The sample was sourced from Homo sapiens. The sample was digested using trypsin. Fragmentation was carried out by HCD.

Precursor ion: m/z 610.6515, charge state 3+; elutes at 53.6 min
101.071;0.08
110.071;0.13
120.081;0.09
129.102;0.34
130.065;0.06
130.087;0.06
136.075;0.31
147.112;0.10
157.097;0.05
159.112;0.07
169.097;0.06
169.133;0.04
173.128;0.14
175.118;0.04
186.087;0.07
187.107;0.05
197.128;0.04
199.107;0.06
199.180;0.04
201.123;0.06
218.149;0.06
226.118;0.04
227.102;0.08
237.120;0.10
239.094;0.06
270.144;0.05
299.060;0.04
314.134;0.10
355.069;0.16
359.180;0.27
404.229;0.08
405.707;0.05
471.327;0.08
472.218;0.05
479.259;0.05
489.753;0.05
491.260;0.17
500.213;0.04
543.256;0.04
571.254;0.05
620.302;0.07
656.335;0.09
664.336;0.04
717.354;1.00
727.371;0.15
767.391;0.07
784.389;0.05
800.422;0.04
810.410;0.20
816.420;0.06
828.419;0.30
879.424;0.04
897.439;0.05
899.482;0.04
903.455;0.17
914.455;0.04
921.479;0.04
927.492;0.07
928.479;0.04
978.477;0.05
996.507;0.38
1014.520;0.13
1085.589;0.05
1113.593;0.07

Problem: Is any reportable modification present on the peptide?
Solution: No, nothing to report.

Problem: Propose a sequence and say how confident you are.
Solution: GVERVDATVSVPESWAK (99%)

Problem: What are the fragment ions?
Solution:
| m/z | ion |
|---|---|
| 147.11 | y1 |
| 218.15 | y2 |
| 404.23 | y3 |
| 491.26 | y4 |
| 620.30 | y5 |
| 717.35 | y6 |
| 359.18 | y6^2+ |
| 816.42 | y7 |
| 903.46 | y8 |
| 157.10 | b2 |
| 656.34 | b6 |
| 727.37 | b7 |
| 828.42 | b8 |
| 927.49 | b9 |
| 1014.52 | b10 |
| 1113.59 | b11 |
| 130.09 | y1-NH3 |
| 201.12 | y2-NH3 |
| 810.41 | b8-H2O |
| 405.71 | b8-H2O^2+ |
| 996.51 | b10-H2O |
| 129.10 | a2 |
| 800.42 | a8 |
| 1085.59 | a11 |
| 159.11 | internal VS-CO |
| 169.10 | internal VS-H2O |
| 169.13 | internal VP-CO |
| 187.11 | internal VS |
| 197.13 | internal VP |
| 199.11 | internal PE-CO |
| 227.10 | internal PE |
| 314.13 | internal PES |
| 500.21 | internal PESW |

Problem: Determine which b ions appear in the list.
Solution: b2, b6, b7, b8, b9, b10 and b11.

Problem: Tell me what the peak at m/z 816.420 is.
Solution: At m/z 816.420 the ion is y7, which denotes the last 7 residues (VPESWAK), charge 1+.

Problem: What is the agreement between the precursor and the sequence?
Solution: Calculation gives m/z 610.6513, hence an error of +0.4 ppm.